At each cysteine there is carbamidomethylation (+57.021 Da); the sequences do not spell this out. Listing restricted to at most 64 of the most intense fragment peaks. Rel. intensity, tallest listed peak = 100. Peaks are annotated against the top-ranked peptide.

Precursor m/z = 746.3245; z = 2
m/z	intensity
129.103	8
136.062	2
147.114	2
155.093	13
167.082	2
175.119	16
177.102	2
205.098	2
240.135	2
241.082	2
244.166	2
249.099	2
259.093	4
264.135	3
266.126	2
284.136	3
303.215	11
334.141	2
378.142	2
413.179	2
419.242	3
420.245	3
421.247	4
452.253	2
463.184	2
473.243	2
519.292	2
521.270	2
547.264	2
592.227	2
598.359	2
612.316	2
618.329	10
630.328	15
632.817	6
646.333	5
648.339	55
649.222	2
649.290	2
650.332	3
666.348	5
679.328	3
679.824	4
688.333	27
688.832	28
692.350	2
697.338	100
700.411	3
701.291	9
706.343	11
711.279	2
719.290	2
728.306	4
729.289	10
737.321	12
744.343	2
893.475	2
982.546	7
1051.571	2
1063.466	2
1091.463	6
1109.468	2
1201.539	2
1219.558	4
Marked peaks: 175.119 -> y1; 303.215 -> y2; 334.141 -> b3; 519.292 -> y4; 547.264 -> b5; 632.817 -> y11-H3PO4^2+; 650.332 -> y5; 697.338 -> parent-H3PO4^2+; 737.321 -> parent-H2O^2+; 744.343 -> b7-H3PO4; 1091.463 -> b10-H3PO4; 1219.558 -> b11-H3PO4
Possible identities:
* EGFGRQS[+79.9663]MSEKR [0.98]
Modifications: phosphorylation on S7 | Formula: C57H95N20O23PS | Mass error: +0.5 ppm | Bond coverage: 6 of 11 | Stretches of unproven order: E1-F3, G4-R5, Q6-S7, S9-E10

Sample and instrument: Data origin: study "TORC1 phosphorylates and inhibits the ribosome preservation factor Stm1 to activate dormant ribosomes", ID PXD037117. The study covers Saccharomyces cerevisiae and Homo sapiens. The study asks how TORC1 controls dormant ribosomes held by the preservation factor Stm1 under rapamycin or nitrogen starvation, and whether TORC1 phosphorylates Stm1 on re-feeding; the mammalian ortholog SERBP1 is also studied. The sample: extract: phosphopeptides (Fe(III)-IMAC enrichment). Run on Orbitrap Fusion Lumos.